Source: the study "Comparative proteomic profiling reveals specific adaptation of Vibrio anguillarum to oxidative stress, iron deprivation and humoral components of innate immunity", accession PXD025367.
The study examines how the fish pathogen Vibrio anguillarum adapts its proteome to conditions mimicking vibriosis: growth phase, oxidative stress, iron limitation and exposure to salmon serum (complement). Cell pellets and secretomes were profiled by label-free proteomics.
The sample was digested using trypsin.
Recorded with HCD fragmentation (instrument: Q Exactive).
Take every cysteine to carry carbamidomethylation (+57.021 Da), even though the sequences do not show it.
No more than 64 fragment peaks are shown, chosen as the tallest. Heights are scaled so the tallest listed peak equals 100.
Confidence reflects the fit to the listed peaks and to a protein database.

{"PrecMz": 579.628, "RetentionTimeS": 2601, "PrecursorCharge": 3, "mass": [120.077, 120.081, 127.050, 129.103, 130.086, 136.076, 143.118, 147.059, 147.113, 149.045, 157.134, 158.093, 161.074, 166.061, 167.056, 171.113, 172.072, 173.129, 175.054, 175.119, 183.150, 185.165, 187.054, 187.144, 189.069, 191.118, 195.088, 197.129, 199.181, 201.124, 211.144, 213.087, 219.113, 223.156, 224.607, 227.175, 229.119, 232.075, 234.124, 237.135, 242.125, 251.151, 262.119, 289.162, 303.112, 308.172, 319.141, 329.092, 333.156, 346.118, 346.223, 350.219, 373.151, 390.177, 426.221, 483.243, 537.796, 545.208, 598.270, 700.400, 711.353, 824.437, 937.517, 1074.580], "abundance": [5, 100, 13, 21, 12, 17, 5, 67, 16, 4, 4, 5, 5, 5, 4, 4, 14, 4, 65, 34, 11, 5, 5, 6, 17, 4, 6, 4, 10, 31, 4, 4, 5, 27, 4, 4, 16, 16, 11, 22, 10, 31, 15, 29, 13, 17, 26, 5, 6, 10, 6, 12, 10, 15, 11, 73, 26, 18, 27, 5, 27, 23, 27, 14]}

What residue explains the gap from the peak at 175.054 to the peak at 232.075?
A gap of 57.021 fits glycine (G), residue mass 57.021.

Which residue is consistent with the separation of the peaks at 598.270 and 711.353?
A difference of 113.083 is observed; it matches leucine or isoleucine (L/I), residue mass 113.084.

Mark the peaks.
ion	m/z
y1 +R	175.119
y3 +GG	289.162
y4 +H	426.221
y5 +G	483.243
y5^2+	242.125
y6 +D	598.270
y7 +L	711.353
y8 +L	824.437
y9 +L	937.517
y10 +H	1074.580
y10^2+	537.796
b1 +[+43.0058]-M	175.054
b2 +G	232.075
b3 +N	346.118
y1-NH3	158.093
b3-NH3	329.092
a1	147.059
internal AV-CO	143.118
internal AV	171.113
internal GN	172.072
internal FA-CO	191.118
internal GH	195.088
internal LL-CO	199.181
internal LD-CO	201.124
internal FA	219.113
internal HL-CO	223.156
internal LL	227.175
internal LD	229.119
internal NF-CO	234.124
internal VH	237.135
internal HL	251.151
internal NF	262.119
internal AVH	308.172
internal GNF	319.141
internal NFA	333.156
internal VHL	350.219
internal GNFA	390.177
imm F	120.081

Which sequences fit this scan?
[+43.0058]-MGNFAVHLLLDGHGGR
Chance of being right: 90%
Close rivals: none in contention

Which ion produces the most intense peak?
The signal at m/z 120.081 corresponds to imm F, namely the immonium ion of phenylalanine.